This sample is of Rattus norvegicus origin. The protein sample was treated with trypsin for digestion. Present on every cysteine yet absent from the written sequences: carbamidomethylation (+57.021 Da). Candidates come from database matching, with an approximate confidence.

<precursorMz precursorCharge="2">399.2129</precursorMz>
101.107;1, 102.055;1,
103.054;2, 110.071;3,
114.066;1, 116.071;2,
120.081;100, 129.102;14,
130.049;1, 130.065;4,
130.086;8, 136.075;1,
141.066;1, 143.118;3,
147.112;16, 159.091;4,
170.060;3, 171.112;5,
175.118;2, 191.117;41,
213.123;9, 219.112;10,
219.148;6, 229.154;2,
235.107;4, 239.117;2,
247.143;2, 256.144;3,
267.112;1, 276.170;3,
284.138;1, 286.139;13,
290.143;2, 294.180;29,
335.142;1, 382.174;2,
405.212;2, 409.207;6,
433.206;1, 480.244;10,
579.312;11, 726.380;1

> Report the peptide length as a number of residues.
7 residues.

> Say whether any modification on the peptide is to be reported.
Negative.

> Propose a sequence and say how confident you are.
AFVADFK
Match confidence: 99%

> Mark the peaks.
imm(F) = 120.081, a2 = 191.117, y2 = 294.180, y1 = 147.112, y1-H2O = 129.102, internal VAD = 286.139, y5 = 579.312, b2 = 219.112, y4 = 480.244, y1-NH3 = 130.086, y3 = 409.207, internal FV-CO = 219.148, internal VA = 171.112, internal VA-CO = 143.118, y2-H2O = 276.170, internal FV = 247.143, internal FVAD = 433.206, imm(K) = 101.107, y6 = 726.380